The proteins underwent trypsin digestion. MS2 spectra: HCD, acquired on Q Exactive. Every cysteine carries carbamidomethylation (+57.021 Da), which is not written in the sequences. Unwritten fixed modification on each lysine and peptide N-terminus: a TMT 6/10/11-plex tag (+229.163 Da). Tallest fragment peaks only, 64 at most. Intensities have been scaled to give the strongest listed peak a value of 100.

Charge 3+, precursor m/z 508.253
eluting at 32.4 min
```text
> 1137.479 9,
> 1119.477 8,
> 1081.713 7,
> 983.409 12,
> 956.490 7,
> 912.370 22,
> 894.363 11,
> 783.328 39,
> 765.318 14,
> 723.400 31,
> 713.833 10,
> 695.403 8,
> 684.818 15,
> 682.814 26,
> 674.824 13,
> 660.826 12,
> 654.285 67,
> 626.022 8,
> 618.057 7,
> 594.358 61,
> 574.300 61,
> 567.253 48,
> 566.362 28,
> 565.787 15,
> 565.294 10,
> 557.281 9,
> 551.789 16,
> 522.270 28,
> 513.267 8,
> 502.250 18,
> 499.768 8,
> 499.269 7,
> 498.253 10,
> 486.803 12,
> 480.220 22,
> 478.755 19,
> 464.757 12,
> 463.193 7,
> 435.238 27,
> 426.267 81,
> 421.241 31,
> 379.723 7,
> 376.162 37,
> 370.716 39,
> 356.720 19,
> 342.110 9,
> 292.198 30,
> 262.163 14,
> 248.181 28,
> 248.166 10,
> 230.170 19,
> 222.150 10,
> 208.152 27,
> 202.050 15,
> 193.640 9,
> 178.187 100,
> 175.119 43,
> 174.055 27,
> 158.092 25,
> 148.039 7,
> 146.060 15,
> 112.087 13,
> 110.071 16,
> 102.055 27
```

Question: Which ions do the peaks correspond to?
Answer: 175.119 y1 +R, 480.220 y3 +SW(+31.99), 567.253 y4 +S, 654.285 y5 +S, 783.328 y6 +E, 912.370 y7 +E, 983.409 y8 +A, 1137.479 y10 +GP, 193.640 b1++ +R, 222.150 b2++ +G, 370.716 b5++ +PAE, 435.238 b6++ +E, 478.755 b7++ +S, 522.270 b8++ +S, 565.787 b9++ +S, 674.824 b10++ +W(+31.99), 158.092 y1-NH3, 376.162 y2-NH3, 463.193 y3-NH3, 765.318 y6-H2O, 894.363 y7-H2O, 1119.477 y10-H2O, 426.267 b2-NH3, 262.163 b3-NH3++, 594.358 b4-NH3, 723.400 b5-NH3, 513.267 b8-H2O++, 502.250 precursor-H2O+++, 102.055 imm(E), 112.087 imm(R-NH3), 230.170 cleaved tag

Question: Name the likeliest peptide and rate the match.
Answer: RGPAEESSSW(+31.99)R - strong, 90%

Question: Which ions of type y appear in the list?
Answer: y1, y3, y4, y5, y6, y7, y8 and y10.

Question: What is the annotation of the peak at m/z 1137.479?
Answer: m/z 1137.479 is identified as y10, representing the last 10 residues (GPAEESSSWR), charge 1+.

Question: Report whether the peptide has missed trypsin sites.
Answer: 1 missed: after R1.